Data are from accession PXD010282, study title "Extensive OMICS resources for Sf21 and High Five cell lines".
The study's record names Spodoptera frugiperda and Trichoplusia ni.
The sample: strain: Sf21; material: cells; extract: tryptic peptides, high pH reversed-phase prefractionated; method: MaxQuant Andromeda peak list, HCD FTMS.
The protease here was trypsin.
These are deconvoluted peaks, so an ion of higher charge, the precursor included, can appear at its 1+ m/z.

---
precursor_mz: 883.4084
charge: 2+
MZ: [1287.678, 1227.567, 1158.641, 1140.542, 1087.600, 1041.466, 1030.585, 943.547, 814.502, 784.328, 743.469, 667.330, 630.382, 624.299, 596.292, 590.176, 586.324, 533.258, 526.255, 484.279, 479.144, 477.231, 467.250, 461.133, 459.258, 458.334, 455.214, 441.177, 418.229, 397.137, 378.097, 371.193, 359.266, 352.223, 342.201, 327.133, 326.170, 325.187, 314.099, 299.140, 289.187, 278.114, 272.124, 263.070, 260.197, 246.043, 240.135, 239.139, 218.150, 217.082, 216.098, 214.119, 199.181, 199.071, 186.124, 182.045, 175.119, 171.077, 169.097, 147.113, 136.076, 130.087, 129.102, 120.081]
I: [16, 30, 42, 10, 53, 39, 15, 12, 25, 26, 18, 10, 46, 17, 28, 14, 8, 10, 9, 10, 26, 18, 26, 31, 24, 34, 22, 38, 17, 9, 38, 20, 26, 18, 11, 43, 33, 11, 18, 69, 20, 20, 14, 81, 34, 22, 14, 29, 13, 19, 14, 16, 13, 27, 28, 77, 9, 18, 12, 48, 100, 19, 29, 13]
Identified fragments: y1 +K 147.113 | y2 +I 260.197 | y3 +V 359.266 | y4 +V 458.334 | y6 +GD 630.382 | y7 +I 743.469 | y8 +A 814.502 | y9 +E 943.547 | y10 +S 1030.585 | y11 +G 1087.600 | y12 +A 1158.641 | y13 +E 1287.678 | b2 +DM(ox) 263.070 | b3 +D 378.097 | b4 +T 479.144 | y1-H2O 129.102 | y1-NH3 130.087 | b2-CH4SO 199.071 | b3-CH4SO 314.099 | b4-H2O 461.133 | b5-H2O 590.176 | internal AGS 216.098 | internal GDV 272.124 | internal EAIG 371.193
Plausible peptides:
#1 DM(ox)DTEAGSEAIGDVVIK [99%]
Calculated mass: 1764.8088 Da | Error: -3.7 ppm | Stretches of unproven order: D1-M2, G12-D13